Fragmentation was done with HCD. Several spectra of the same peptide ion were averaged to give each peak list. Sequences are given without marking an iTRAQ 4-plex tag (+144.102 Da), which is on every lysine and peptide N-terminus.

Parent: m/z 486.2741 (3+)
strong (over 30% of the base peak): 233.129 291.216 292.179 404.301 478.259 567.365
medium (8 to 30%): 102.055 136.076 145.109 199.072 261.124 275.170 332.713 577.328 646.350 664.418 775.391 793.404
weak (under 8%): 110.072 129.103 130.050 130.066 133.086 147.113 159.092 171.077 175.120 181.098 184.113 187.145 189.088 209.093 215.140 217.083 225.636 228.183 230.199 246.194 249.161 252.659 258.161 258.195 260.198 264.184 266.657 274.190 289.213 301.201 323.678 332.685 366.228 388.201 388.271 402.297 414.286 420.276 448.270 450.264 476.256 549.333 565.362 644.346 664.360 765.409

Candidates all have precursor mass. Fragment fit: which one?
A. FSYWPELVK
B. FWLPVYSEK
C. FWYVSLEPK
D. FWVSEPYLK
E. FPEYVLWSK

Candidate D, FWVSEPYLK.

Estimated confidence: 99%
Ion assignments: 102.055 immonium E, 136.076 immonium Y, 145.109 whole tag, 159.092 immonium W, 189.088 int SE-CO, 199.072 int SE-H2O, 217.083 int SE, 233.129 int PY-CO, 261.124 int PY, 264.184 a1, 274.190 y1-NH3, 291.216 y1, 292.179 b1, 332.713 y4^2, 404.301 y2, 450.264 a2, 478.259 b2, 549.333 a3, 567.365 y3, 577.328 b3, 646.350 b4-H2O, 664.360 b4, 664.418 y4, 765.409 a5, 775.391 b5-H2O, 793.404 b5